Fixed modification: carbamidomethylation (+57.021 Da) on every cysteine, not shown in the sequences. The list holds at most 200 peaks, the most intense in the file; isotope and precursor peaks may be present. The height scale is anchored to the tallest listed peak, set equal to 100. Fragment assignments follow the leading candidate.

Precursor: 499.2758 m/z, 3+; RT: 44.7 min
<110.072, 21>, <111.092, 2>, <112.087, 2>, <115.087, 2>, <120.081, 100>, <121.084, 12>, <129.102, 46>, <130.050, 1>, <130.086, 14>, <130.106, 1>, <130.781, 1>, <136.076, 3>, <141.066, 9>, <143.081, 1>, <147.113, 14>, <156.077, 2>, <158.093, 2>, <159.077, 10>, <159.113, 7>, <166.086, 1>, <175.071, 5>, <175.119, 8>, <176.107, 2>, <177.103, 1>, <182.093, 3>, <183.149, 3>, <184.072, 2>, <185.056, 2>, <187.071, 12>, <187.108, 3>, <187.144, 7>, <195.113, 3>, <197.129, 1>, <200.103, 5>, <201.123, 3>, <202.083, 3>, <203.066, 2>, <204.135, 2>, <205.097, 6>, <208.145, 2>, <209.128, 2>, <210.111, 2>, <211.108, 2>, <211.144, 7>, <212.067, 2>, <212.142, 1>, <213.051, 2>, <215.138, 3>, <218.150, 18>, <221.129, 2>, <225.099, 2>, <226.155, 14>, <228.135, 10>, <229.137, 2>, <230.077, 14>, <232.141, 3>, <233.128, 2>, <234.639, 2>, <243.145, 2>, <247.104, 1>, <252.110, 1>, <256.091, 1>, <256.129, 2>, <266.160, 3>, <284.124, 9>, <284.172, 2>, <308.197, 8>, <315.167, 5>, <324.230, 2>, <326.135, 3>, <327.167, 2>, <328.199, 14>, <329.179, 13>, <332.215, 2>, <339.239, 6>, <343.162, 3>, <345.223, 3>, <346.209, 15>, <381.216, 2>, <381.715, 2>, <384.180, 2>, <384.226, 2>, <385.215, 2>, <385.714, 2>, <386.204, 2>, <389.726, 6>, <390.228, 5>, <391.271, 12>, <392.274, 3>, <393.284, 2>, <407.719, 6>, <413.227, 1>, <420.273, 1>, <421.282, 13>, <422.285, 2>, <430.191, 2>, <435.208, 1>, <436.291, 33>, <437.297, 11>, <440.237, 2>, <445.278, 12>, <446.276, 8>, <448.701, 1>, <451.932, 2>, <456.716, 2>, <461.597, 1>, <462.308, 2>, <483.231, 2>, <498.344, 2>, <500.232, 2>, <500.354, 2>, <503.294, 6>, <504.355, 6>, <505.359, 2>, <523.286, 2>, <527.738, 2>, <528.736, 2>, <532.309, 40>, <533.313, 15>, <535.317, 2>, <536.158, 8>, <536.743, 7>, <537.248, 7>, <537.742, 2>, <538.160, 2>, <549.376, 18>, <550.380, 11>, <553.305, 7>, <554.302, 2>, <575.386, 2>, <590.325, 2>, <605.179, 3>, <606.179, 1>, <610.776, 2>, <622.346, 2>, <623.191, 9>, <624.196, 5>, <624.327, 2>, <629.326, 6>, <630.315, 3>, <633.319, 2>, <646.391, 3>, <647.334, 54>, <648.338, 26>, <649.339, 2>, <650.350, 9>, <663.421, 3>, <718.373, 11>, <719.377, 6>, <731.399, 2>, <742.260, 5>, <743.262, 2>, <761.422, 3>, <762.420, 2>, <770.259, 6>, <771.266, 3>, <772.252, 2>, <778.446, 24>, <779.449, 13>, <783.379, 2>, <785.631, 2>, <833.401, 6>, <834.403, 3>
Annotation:
m/z 129.102: y1-H2O
m/z 130.086: y1-NH3
m/z 130.106: y1-H2O isotope
m/z 147.113: y1
m/z 201.123: y2-NH3
m/z 208.145: b2-H2O
m/z 209.128: b2-NH3
m/z 218.150: y2
m/z 226.155: b2
m/z 308.197: internal PPL
m/z 315.167: y6-H2O^2+
m/z 324.230: internal PLL
m/z 328.199: y3-H2O
m/z 329.179: y3-NH3
m/z 332.215: b6^2+
m/z 343.162: internal LNN[+0.9840]
m/z 346.209: y3
m/z 381.216: b7-NH3^2+
m/z 386.204: internal SVQA
m/z 389.726: b7^2+
m/z 390.228: b7^2+ isotope
m/z 421.282: internal PPLL
m/z 422.285: internal PPLL isotope
m/z 430.191: internal DSVQ
m/z 436.291: b4
m/z 437.297: b4 isotope
m/z 445.278: y4
m/z 532.309: y5
m/z 533.313: y5 isotope
m/z 549.376: b5
m/z 550.380: b5 isotope
m/z 629.326: y6-H2O
m/z 630.315: y6-NH3
m/z 646.391: b6-NH3
m/z 647.334: y6
m/z 648.338: y6 isotope
m/z 649.339: y6 2nd isotope
m/z 650.350: internal PPLLNN[+0.9840]
m/z 663.421: b6
m/z 718.373: y7
m/z 719.377: y7 isotope
m/z 761.422: b7-NH3
m/z 762.420: b7-NH3 isotope
m/z 778.446: b7
m/z 779.449: b7 isotope
m/z 833.401: y8
m/z 834.403: y8 isotope
Candidates:
1. KPPLLNN[+0.9840]ADSVQAK: firm
Modifications: deamidation on N7
Chemical formula: C65H110N18O22
Calculated mass: 1494.8042 Da
Precursor error: +0.9 ppm
Explained intensity: 50%
From protein: Poly [ADP-ribose] polymerase 1 (PARP1, P09874)
Protein positions: 748-761
Precursor neutral mass: 1494.806 Da
Order not shown by the fragments: K1-P2, P3-L4

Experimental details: The biological material was derived from Homo sapiens. Sample details: strain: COLO320. The sample was digested using trypsin. Tandem mass spectra were obtained by HCD.